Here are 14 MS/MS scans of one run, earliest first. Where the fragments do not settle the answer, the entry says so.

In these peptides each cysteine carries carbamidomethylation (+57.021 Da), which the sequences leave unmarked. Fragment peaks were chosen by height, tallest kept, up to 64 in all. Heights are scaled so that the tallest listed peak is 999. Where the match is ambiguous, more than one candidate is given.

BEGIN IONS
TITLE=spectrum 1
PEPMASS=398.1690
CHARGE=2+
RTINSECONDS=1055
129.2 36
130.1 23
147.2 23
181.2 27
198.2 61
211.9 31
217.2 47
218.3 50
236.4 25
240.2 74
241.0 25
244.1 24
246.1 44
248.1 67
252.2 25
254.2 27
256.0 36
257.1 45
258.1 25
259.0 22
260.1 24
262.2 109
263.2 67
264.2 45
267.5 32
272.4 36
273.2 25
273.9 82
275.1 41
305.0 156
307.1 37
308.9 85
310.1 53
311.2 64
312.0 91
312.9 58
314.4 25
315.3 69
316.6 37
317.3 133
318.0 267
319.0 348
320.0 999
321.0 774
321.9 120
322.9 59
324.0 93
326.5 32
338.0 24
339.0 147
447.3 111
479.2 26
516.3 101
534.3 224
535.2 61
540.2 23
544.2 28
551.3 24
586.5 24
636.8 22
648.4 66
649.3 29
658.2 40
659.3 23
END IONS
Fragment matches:
147.2,y1 +K
218.3,y2 +A
447.3,y4 +DN
534.3,y5 +S
648.4,y6 +N
262.2,b2 +M(ox)N
516.3,y5-18
244.1,b2-18
535.2,y5+i
Top hit: M(ox)NSDNAK
Match confidence: 98%
Chemical formula: C29H50N10O14S
Precursor error: +0.7 ppm
Matched intensity: 14%
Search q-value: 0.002
Residues the ladder does not order: D4-N5

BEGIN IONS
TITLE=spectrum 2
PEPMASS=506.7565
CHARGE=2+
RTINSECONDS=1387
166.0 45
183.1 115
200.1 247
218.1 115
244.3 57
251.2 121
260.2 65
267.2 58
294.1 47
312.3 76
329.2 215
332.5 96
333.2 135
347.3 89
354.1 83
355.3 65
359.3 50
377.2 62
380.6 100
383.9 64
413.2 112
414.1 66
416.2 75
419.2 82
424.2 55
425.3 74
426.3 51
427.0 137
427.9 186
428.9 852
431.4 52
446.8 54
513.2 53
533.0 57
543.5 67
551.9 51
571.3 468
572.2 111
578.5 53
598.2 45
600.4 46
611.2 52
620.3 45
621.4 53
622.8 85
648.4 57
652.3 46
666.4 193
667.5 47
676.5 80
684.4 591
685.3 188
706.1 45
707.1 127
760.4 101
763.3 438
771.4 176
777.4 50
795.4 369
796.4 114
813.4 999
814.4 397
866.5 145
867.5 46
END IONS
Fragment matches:
218.1,y2 +AK
347.3,y3 +E
571.3,y5 +SH
684.4,y6 +L
813.4,y7 +E
200.1,b2 +AQ
795.4,b7
866.5,b8 +A
183.1,b2-17
424.2,b4-18
648.4,b6-18
777.4,b7-18
329.2,b3 or y3-18
666.4,b6 or y6-18
572.2,y5+i
685.3,y6+i
814.4,y7+i
867.5,b8+i
Top hit: AQELSHEAK
Match confidence: 99%
Chemical formula: C42H69N13O16
Precursor error: -0.1 ppm
Matched intensity: 49%
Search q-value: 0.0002
Residues the ladder does not order: A1-Q2, S5-H6

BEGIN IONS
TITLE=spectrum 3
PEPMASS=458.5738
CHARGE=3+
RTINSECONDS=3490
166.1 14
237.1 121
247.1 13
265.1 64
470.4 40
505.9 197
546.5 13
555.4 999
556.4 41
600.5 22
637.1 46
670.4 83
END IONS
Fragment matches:
470.4,y8^2
505.9,y9^2 +A
555.4,y10^2 +V
637.1,y11^2 +Y
265.1,b2 +TY
237.1,a2
Top hit: TYVAGTSYDLRK
Match confidence: 90%
Chemical formula: C61H96N16O20
Precursor error: +0.6 ppm
Matched intensity: 89%
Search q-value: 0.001
Residues the ladder does not order: G5-K12

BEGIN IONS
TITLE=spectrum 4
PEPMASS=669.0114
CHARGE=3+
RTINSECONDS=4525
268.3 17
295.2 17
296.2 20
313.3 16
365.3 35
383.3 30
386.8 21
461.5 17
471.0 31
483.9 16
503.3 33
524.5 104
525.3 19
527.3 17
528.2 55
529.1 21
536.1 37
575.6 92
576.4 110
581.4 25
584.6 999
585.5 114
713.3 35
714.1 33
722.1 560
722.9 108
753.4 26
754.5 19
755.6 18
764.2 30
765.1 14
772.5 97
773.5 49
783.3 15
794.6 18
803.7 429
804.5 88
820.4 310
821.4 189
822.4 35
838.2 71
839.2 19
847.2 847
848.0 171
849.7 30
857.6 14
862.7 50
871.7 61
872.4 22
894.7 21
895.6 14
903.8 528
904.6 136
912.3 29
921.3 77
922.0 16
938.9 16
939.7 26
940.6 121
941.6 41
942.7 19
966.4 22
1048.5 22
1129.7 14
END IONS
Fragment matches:
772.5,y7
386.8,y7^2
940.6,y9 +PA
471.0,y9^2
584.6,y11^2 +AR
803.7,y14^2 +YCD
536.1,y14^3
847.2,y15^2 +S
903.8,y16^2 +I
838.2,b7
575.6,y11-18^2
820.4,b7-18
524.5,b9-18^2
722.1,y13^2 or b13^2
773.5,y7+i
821.4,b7-18+i
839.2,b7+i
941.6,y9+i
Top hit: QAISYCDARPAPLTNTVK
Match confidence: 99%
Chemical formula: C86H141N25O28S
Precursor error: +1.3 ppm
Matched intensity: 72%
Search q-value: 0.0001
Residues the ladder does not order: Q1-A2, Y5-D7, A8-R9, P10-A11, P12-K18

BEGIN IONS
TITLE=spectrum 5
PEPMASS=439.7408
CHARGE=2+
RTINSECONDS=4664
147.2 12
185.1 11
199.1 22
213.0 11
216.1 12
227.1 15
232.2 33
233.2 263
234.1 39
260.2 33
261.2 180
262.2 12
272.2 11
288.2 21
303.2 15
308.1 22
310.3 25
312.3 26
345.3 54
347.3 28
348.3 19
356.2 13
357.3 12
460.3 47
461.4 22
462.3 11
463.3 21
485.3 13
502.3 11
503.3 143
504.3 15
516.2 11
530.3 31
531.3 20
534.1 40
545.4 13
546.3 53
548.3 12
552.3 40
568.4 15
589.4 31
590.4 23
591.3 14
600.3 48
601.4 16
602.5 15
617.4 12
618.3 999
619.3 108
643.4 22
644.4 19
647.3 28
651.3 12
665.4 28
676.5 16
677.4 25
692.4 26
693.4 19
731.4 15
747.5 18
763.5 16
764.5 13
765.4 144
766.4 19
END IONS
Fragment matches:
232.2,y2 +GR
345.3,y3 +L
503.3,y5 +SA
618.3,y6 +D
765.4,y7 +F
261.2,b2 +IF
463.3,b4 +DS
647.3,b6 +AL
600.3,y6-18
233.2,a2
504.3,y5+i
619.3,y6+i
766.4,y7+i
Top hit: IFDSALGR
Match confidence: 65%
Other candidates: LFGTDGIR [35%]
Another sequence also explains some of the peaks.

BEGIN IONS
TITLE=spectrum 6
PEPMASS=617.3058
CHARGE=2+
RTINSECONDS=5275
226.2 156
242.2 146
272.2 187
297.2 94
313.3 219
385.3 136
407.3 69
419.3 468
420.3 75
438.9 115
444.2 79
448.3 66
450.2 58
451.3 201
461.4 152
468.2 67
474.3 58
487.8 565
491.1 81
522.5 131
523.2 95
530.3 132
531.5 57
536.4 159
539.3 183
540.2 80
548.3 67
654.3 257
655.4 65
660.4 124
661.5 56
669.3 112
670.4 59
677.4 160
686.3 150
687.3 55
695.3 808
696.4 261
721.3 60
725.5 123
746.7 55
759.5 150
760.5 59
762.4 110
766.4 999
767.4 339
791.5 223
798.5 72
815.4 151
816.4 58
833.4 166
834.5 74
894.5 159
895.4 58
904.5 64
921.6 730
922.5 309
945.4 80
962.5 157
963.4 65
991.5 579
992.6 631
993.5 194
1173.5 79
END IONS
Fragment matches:
272.2,y2 +PR
419.3,y3 +F
548.3,y4 +E
695.3,y5 +F
766.4,y6 +A
894.5,y7 +Q
991.5,y8 +P
468.2,b5
539.3,b6 +A
686.3,b7 +F
815.4,b8 +E
962.5,b9 +F
677.4,y5-18
438.9,y7-18^2
226.2,b3-17
450.2,b5-18
451.3,b5-17
669.3,b7-17
798.5,b8-17
945.4,b9-17
420.3,y3+i
540.2,b6+i
670.4,b7-17+i
687.3,b7+i
696.4,y5+i
767.4,y6+i
816.4,b8+i
895.4,y7+i
963.4,b9+i
Top hit: AGNPQAFEFPR
Match confidence: 99%
Chemical formula: C56H80N16O16
Precursor error: +2.6 ppm
Matched intensity: 51%
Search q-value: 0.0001
Residues the ladder does not order: A1-N3, P10-R11

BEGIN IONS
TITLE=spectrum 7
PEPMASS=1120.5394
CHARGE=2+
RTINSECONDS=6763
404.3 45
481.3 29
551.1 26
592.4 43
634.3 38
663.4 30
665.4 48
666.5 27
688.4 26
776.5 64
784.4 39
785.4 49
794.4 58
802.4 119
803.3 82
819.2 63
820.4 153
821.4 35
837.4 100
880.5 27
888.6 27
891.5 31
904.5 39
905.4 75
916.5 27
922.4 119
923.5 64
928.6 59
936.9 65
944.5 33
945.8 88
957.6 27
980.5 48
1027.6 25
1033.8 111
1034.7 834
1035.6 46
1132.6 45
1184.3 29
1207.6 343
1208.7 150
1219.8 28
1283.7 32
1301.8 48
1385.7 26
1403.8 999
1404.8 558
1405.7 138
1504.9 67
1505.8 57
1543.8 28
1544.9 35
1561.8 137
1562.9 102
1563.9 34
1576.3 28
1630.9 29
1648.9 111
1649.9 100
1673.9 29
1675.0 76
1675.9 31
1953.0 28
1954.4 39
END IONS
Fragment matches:
404.3,y4
665.4,y6 +NF
794.4,y7 +E
922.4,y8 +Q
1207.6,y11 +VSV
1403.8,y13 +PV
1504.9,y14 +T
1561.8,y15 +G
1648.9,y16 +S
945.8,y18^2 +NQ
1027.6,y19^2 +Y
592.4,b4
837.4,b7 +SGT
1132.6,b10 +PVV
776.5,y7-18
904.5,y8-18
905.4,y8-17
1385.7,y13-18
1543.8,y15-18
1544.9,y15-17
1630.9,y16-18
820.4,b7-17
916.5,b8-18
1301.8,b12-17
666.5,y6+i
821.4,b7-17+i
923.5,y8+i
1208.7,y11+i
1404.8,y13+i
1505.8,y14+i
1562.9,y15+i
1649.9,y16+i
Top hit: WYNQSGTPVVSVQENFDAAK
Match confidence: 99%
Chemical formula: C100H146N26O33
Precursor error: +4.3 ppm
Matched intensity: 63%
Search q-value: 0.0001
Residues the ladder does not order: N3-Q4, P8-V9, S11-V12, N15-F16, D17-K20

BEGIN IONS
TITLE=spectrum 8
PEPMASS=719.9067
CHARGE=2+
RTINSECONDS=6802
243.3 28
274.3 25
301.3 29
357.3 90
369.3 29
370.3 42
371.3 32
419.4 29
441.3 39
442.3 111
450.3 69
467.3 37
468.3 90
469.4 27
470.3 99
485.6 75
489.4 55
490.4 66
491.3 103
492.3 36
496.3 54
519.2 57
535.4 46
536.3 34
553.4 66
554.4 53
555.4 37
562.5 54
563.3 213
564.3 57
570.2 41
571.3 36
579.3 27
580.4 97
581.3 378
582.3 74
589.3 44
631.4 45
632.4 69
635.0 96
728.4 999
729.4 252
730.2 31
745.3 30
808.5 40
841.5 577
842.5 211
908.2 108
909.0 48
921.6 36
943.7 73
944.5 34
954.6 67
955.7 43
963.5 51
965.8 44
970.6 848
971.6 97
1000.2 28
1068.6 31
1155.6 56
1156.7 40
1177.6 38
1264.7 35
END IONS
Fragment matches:
274.3,y2 +VR
631.4,y5 +NNE
728.4,y6 +P
841.5,y7 +L
954.6,y8 +I
1068.6,y9 +N
1155.6,y10 +S
635.0,y11^2 +I
808.5,b8
1264.7,b12
467.3,b5-18
468.3,b5-17
580.4,b6-18
581.3,b6-17
469.4,b5-17+i
582.3,b6-17+i
729.4,y6+i
842.5,y7+i
955.7,y8+i
1156.7,y10+i
Top hit: GLISNILPNNEVR
Match confidence: 70%
Other candidates: GLISNIIPNNEVR [30%]
The sequence fits with Ile and with Leu.

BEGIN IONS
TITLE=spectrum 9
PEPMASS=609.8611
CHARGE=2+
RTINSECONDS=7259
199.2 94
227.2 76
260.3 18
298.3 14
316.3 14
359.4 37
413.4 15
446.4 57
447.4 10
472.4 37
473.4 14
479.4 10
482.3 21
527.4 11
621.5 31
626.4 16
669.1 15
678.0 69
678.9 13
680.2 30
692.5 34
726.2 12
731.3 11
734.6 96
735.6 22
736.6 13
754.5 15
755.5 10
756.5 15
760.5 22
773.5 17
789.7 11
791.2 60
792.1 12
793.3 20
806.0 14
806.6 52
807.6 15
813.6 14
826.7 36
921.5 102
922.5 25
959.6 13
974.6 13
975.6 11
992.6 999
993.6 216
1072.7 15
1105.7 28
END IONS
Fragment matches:
260.3,y2 +LK
359.4,y3 +V
446.4,y4 +S
692.5,y6 +VF
806.6,y7 +N
921.5,y8 +D
992.6,y9 +A
1105.7,y10 +I
227.2,b2 +II
626.4,b6
773.5,b7 +F
959.6,b9 +SV
1072.7,b10 +L
199.2,a2
447.4,y4+i
807.6,y7+i
922.5,y8+i
993.6,y9+i
Top hit: IIADNVFSVLK
Match confidence: 99%
Chemical formula: C57H95N13O16
Precursor error: +4.7 ppm
Matched intensity: 72%
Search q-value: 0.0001
Residues the ladder does not order: none

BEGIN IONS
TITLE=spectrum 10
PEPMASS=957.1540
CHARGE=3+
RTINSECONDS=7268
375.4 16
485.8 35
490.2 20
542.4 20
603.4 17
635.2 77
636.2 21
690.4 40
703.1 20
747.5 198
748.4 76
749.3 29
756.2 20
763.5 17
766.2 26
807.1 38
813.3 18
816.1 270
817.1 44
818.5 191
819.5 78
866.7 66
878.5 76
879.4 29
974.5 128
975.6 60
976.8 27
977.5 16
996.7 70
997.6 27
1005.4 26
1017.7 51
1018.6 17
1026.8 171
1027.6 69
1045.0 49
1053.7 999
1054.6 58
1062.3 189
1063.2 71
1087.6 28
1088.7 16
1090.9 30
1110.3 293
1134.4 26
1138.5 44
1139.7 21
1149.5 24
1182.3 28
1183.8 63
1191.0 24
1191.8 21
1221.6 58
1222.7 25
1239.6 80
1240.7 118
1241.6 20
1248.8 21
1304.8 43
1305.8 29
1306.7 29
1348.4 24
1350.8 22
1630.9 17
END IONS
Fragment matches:
375.4,y3 +TVR
490.2,y4 +D
603.4,y5 +L
690.4,y6 +S
747.5,y7 +G
818.5,y8 +A
974.5,y10 +GV
1087.6,y11 +L
1304.8,y13 +GC
1630.9,y16 +PTQ
816.1,y16^2
996.7,y19^2 +PYT
763.5,b7
878.5,b8 +D
975.6,b9 +P
1138.5,b10 +Y
1239.6,b11 +T
1026.8,b19^2
1062.3,b20^2 +A
1045.0,y20-18^2
1221.6,b11-18
1053.7,y20^2 or b20-17^2
748.4,y7+i
819.5,y8+i
879.4,b8+i
976.8,b9+i
1088.7,y11+i
1139.7,b10+i
1222.7,b11-18+i
1305.8,y13+i
Top hit: GVLLHGWDPYTPTQGCLGVAGSLDTVR
Match confidence: 99%
Chemical formula: C127H197N35O39S
Precursor error: +6.0 ppm
Matched intensity: 67%
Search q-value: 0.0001
Residues the ladder does not order: G1-W7, P12-Q14, G15-C16, G18-V19, T25-R27

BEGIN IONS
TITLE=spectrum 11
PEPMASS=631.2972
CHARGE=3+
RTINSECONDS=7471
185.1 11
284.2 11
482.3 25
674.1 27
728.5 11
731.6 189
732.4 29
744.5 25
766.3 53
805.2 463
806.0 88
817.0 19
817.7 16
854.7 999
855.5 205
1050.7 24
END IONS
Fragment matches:
482.3,y4
744.5,y6 +FD
674.1,y11^2
731.6,y12^2 +D
805.2,y13^2 +F
854.7,y14^2 +V
185.1,b2 +AI
284.2,b3 +V
Top hit: AIVFDEADRMFDMGFK
Match confidence: 90%
Chemical formula: C85H126N20O25S2
Precursor error: +2.8 ppm
Matched intensity: 80%
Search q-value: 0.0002
Residues the ladder does not order: A1-I2, E6-M10, F11-D12, M13-K16

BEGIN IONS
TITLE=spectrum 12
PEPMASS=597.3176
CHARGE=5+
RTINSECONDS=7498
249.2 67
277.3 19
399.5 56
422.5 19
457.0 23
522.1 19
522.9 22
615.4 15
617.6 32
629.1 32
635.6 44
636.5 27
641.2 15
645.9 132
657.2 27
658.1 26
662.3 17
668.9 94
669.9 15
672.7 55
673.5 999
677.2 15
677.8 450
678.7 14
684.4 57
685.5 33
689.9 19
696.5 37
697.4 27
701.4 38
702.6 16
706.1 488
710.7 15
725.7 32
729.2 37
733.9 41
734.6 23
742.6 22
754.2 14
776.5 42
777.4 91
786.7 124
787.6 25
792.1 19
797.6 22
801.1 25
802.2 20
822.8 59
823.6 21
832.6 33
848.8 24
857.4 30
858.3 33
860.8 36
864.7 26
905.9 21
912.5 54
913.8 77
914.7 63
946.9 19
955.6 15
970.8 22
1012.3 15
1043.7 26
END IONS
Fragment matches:
684.4,y5
797.6,y6 +I
912.5,y7 +D
742.6,y12^2
864.7,y14^2 +PM(ox)
801.1,b13^2
857.4,b14^2 +L
249.2,a2
685.5,y5+i
Top hit: YLQLHEIDKDPM(ox)TLIIMDIDFFKK
Match confidence: 98%
Chemical formula: C138H216N30O39S2
Precursor error: +7.8 ppm
Matched intensity: 8%
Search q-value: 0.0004
Residues the ladder does not order: Y1-D10, P11-M12, I15-M17, D20-K24

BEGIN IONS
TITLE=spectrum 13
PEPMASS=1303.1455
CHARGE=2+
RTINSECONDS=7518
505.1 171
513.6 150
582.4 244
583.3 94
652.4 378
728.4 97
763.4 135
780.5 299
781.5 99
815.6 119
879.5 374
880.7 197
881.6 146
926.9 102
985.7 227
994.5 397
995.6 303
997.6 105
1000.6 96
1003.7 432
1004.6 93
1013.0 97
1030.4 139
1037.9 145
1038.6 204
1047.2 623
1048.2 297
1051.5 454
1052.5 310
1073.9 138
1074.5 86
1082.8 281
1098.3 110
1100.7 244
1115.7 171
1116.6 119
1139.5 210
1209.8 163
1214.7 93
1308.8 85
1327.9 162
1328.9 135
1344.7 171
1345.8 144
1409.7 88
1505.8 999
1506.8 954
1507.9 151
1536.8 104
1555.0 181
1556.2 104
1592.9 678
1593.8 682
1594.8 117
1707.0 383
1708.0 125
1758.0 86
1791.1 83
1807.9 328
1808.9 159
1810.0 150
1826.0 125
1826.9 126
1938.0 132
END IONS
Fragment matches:
505.1,y4
652.4,y5 +F
879.5,y7 +VQ
994.5,y8 +D
1051.5,y9 +G
1505.8,y13
1592.9,y14 +S
1707.0,y15 +N
1807.9,y16 +T
1003.7,y18^2 +PT
1047.2,y19^2 +S
1139.5,y21^2 +LA
513.6,b5
1100.7,b11
1344.7,b13 +PF
1555.0,b15 +PL
1826.0,b18 +GDV
763.4,y6-17
582.4,b6-18
1327.9,b13-17
1536.8,b15-18
985.7,a10
780.5,y6 or b8-18
1082.8,b11-18 or y20^2
880.7,y7+i
995.6,y8+i
1052.5,y9+i
1328.9,b13-17+i
1345.8,b13+i
1506.8,y13+i
1556.2,b15+i
1593.8,y14+i
1708.0,y15+i
1808.9,y16+i
1826.9,b18+i
Top hit: NTLLASPTTNSPFPLGDVQFNEDK
Match confidence: 99%
Chemical formula: C115H177N29O40
Precursor error: +2.2 ppm
Matched intensity: 75%
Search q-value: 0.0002
Residues the ladder does not order: N1-L3, L4-A5, P7-T8, P12-F13, P14-L15, N21-K24

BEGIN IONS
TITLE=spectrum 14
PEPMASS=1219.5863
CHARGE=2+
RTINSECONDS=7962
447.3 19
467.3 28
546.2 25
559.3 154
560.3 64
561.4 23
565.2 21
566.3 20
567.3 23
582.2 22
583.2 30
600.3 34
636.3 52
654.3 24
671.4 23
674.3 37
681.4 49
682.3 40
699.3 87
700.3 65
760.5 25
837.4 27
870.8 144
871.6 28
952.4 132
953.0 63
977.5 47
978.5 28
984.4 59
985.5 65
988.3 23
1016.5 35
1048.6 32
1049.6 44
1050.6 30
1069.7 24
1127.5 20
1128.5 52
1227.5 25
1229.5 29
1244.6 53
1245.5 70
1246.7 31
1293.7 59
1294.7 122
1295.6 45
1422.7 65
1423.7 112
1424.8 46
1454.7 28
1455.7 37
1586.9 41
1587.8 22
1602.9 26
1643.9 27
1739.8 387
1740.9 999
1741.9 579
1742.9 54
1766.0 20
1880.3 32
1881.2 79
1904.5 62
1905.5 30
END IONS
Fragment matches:
559.3,y5
674.3,y6 +D
837.4,y7 +Y
984.4,y8 +F
1293.7,y11 +VPI
1422.7,y12 +E
1739.8,y15 +PGY
870.8,y15^2
952.4,y16^2 +Y
699.3,b6
1016.5,b9 +PGY
1244.6,b11 +EV
1454.7,b13 +PI
447.3,b4-18
681.4,b6-18
1127.5,b10-18
1227.5,b11-17
671.4,a6
560.3,y5+i
Top hit: VDSYAYPGYEVPIFYDPMIAK
Match confidence: 90%
Chemical formula: C117H164N22O33S
Precursor error: +1.2 ppm
Matched intensity: 31%
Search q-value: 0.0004
Residues the ladder does not order: V1-A5, P7-Y9, P12-I13, P17-K21

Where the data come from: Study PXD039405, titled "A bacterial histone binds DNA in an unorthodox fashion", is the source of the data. Sample conditions: organism: Bdellovibrio bacteriovorus; material: cells; extract: sucrose gradient top fraction (soluble cytosolic proteins); method: LTQ Orbitrap Velos, CID, 120 min stepped gradient. For digestion, trypsin was used. Fragmentation was carried out by CID. Fragment m/z values are accurate only to about 0.5.